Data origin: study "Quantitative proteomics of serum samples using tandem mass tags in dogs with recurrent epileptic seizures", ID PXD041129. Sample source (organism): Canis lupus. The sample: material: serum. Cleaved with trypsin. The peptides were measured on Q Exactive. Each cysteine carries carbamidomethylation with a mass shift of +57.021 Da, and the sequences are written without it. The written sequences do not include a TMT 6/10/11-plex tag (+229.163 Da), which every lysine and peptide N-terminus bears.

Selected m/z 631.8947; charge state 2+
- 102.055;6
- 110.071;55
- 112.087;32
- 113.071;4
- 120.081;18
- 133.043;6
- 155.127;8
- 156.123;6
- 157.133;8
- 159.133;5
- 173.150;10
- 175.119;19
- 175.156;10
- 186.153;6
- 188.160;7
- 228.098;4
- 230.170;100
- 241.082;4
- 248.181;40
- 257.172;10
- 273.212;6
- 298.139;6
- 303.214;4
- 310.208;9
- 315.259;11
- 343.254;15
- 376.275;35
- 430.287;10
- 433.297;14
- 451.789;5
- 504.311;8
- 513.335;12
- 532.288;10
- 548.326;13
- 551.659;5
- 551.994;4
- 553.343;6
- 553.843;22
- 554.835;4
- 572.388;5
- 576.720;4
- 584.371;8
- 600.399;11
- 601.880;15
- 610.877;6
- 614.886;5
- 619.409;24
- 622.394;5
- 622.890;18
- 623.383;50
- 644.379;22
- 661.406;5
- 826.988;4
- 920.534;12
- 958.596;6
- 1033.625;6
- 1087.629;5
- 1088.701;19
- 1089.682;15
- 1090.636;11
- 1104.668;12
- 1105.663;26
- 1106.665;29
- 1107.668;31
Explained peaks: 112.087 imm R-NH3, 175.119 y1, 230.170 cleaved tag, 315.259 a1, 343.254 b1, 430.287 b2, 619.409 y3, 622.890 precursor-H2O^2+, 623.383 precursor-NH3^2+, 644.379 b4, 920.534 y6
Interpretation: LSVDKSR, probability 0.80
Neutral mass: 1261.775 Da